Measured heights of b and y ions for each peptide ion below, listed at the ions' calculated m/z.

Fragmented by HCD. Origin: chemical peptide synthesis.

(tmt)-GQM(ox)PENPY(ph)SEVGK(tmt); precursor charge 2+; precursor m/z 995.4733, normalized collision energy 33
287.192 19 b1
376.276 38 y1
415.250 58 b2
433.297 91 y2
532.366 42 y3
544.765 7 y7(2+)
562.286 75 b3
659.338 3 b4
661.408 10 y4
714.834 7 y10(2+)
748.440 23 y5
788.381 28 b5
902.424 74 b6
1088.523 100 y7
1202.566 27 y8
1242.506 3 b8
1428.661 57 y10
1458.581 7 b10
1557.649 8 b11
1575.696 4 y11
1614.671 3 b12

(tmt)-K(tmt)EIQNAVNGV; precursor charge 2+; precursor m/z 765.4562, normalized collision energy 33
175.108 2 y2
289.151 6 y3
536.332 36 b5(2+)
571.850 100 b6(2+)
587.428 3 b1
621.385 77 b7(2+)
678.406 50 b8(2+)
706.917 18 b9(2+)
716.471 4 b2
829.555 4 b3
957.613 5 b4
1071.656 5 b5
1142.693 8 b6
1241.762 7 b7

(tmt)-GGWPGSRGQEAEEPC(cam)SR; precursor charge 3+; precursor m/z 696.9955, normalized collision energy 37
175.119 25 y1
262.151 8 y2
344.213 17 b2
464.254 17 b7(2+)
519.234 100 y4
530.292 67 b3
621.315 33 b10(2+)
648.277 25 y5
656.833 17 b11(2+)
684.367 8 b5
721.355 58 b12(2+)
771.399 8 b6
777.320 17 y6
780.347 25 y14(2+)
785.876 100 b13(2+)
848.357 25 y7
957.934 8 b16(2+)
977.399 8 y8
1162.479 17 y10